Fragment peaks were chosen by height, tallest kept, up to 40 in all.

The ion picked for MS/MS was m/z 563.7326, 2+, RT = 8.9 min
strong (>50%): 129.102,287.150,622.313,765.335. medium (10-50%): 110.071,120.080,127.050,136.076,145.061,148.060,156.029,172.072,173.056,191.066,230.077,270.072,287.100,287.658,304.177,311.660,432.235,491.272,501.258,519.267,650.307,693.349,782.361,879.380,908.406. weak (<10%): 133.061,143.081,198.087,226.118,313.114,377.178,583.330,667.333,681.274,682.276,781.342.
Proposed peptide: FRAGSMDNGDG
Estimated probability: 0.99
Modified residues: none | Precursor error: -0.2 ppm | Bonds covered: 7 of 10 | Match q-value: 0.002 | Neutral mass: 1125.451 Da
Labelled peaks:
120.080	F immonium
127.050	GS-H2O internal
145.061	GS internal
172.072	NG internal
173.056	y2-H2O
191.066	y2
230.077	y3-H2O
287.100	DNG internal
287.150	b2-NH3
304.177	b2
432.235	b4
491.272	a5
501.258	b5-H2O
519.267	b5
622.313	a6
650.307	b6
765.335	b7
879.380	b8

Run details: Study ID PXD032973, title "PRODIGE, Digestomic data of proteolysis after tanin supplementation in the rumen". The sample analysed here came from Medicago x varia. Digestion protocol: none (no protease).